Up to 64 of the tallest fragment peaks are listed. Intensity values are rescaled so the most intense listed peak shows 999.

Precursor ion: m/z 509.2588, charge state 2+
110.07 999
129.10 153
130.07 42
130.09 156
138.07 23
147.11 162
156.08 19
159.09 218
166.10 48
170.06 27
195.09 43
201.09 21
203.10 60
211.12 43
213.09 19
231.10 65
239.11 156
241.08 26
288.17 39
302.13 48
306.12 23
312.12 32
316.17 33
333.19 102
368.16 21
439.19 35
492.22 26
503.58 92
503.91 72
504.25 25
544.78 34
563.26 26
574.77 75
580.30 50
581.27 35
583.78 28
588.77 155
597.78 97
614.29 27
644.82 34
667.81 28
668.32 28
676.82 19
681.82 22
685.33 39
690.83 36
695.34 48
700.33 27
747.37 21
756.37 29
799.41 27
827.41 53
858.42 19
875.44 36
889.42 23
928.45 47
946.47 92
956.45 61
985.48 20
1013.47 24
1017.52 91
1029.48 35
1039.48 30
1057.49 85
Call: AAQREEWK (99%)
Modified residues: none
Mass error: -0.9 ppm
Share of listed intensity explained: 26%
Cleavages seen: 5 of 7
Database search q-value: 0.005
Protein: Heterogeneous nuclear ribonucleoprotein D0 (Hnrnpd, Q60668)
Taxon: Mus musculus
Observed mass: 1016.503 Da
Specificity: one end was not made by the enzyme
Residues the ladder does not order: R4-E6
Assigned peaks:
- 147.11: y1
- 333.19: y2
- 747.37: y5
- 875.44: y6
- 946.47: y7
- 685.33: b6
- 129.10: y1-H2O
- 130.09: y1-NH3
- 316.17: y2-NH3
- 858.42: y6-NH3
- 1017.52: precursor
- 159.09: Imm-W

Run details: Taxon: Mus musculus. Proteolysis was carried out with trypsin. Peptides were fragmented with HCD and the spectra were recorded on Orbitrap Exploris 480.